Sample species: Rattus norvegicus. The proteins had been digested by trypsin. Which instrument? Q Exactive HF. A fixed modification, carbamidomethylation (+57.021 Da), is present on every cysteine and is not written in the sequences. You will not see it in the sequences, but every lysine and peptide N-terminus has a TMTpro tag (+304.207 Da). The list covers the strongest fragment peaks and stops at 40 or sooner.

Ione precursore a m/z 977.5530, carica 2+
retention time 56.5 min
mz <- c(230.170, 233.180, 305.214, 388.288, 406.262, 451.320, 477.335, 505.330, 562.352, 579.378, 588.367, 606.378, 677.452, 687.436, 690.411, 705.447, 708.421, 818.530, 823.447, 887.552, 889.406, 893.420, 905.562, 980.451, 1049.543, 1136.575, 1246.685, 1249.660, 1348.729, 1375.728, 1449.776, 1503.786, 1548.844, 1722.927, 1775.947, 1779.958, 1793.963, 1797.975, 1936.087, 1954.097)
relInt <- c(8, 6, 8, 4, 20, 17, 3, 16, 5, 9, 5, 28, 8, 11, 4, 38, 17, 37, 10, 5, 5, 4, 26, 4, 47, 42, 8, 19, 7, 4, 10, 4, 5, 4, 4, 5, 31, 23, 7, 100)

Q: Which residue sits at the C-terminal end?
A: That is lysine (K).

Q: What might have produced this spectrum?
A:
1) TVTVISPEDEQK 0.99

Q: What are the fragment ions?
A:
451.320,y(1)
579.378,y(2)
708.421,y(3)
823.447,y(4)
1049.543,y(6)
1136.575,y(7)
1249.660,y(8)
1348.729,y(9)
1449.776,y(10)
1548.844,y(11)
406.262,b(1)
505.330,b(2)
606.378,b(3)
705.447,b(4)
818.530,b(5)
905.562,b(6)
1246.685,b(9)
1375.728,b(10)
1503.786,b(11)
562.352,y(2)-NH3
690.411,y(3)-H2O
588.367,b(3)-H2O
687.436,b(4)-H2O
887.552,b(6)-H2O
477.335,a(2)
677.452,a(4)
1954.097,precursor
305.214,cleaved tag

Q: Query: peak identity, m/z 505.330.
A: At m/z 505.330: b(2), corresponding to the first 2 residues (TV), charge 1+.

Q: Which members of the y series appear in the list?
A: y1, y2, y3, y4, y6, y7, y8, y9, y10 and y11.

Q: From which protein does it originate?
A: SBF1/SBF2 domain-containing protein (6430548M08Rikl, A6IZL7), residues 270 to 281.

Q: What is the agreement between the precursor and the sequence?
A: The calculated m/z comes out at 977.5531, for an error of -0.1 ppm.